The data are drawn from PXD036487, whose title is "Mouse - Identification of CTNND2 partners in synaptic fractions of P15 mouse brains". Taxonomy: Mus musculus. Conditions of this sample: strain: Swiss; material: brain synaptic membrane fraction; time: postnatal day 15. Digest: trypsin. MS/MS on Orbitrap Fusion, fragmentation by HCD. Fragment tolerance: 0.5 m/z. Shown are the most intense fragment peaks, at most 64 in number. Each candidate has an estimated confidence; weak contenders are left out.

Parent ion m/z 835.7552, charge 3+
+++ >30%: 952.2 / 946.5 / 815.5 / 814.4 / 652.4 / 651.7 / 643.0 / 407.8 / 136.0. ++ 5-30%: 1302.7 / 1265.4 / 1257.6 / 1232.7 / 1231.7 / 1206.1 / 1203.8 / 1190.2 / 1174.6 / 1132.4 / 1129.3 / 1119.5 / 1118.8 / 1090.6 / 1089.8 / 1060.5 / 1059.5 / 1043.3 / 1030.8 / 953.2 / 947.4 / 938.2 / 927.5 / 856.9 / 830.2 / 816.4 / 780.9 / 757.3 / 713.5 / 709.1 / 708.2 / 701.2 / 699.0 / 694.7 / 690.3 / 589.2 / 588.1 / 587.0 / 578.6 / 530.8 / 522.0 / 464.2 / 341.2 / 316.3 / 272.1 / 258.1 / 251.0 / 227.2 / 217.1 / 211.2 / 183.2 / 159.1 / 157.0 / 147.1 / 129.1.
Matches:
  QNSATERADSIEIYIPEAQTRL, probability 90%
PTMs: none
Monoisotopic mass: 2504.2507 Da
Share of listed intensity explained: 38%
Bonds covered: 7 of 21
Protein: Disks large-associated protein 2 (Dlgap2, Q8BJ42)
Neutral mass: 2504.244 Da
Assigned peaks: immonium Y at 136.0, b6++ at 316.3, y7++ at 407.8, y8++ at 464.2, b10-H2O++ at 522.0, b10++ at 530.8, b12-H2O++ at 643.0, b12++ at 651.7, b13++ at 708.2, b14-H2O++ at 780.9, y7 at 814.4, y7 M+1 at 815.5, y8 at 927.5, y16++ at 938.2, b10 at 1060.5, y9 at 1090.6, y20++ at 1132.4, y10 at 1203.8, b12 at 1302.7